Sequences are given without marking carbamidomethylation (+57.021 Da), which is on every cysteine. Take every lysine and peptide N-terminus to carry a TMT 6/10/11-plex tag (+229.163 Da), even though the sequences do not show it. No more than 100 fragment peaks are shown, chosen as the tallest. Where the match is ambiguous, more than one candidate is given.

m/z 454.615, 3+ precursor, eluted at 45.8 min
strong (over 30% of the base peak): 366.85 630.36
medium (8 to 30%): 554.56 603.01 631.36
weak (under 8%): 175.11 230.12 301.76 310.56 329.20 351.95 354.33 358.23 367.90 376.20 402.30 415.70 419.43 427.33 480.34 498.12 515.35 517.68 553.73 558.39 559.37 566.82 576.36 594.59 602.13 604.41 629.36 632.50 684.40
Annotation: y4(2+) (366.85), b1 +V (329.20), b3 +WD (630.36), b6(2+) +ISK (594.59), b3 13C (631.36)
Peptide: VWDISKR (98%)
Calculated mass: 1360.8233 Da; Intensity explained: 64%; From protein: Coatomer subunit alpha (PECAL_5P09340, A0A8J2X1H8); Protein positions: 295-301; Measured neutral mass: 1360.823 Da

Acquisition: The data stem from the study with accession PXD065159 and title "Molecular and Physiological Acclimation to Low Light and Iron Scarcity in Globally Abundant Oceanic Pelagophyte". The biological source of the sample is Pelagomonas calceolata. The sample: strain: CCMP1756; material: cells; medium: Aquil synthetic seawater; mixed conditions: iron replete, deplete and resupply at high and low light, day and night, plus pooled reference; fraction: 9. The digest was prepared with trypsin. Which instrument and fragmentation? LTQ Orbitrap Velos and CID. The fragment scans are low resolution (about ±0.5 m/z).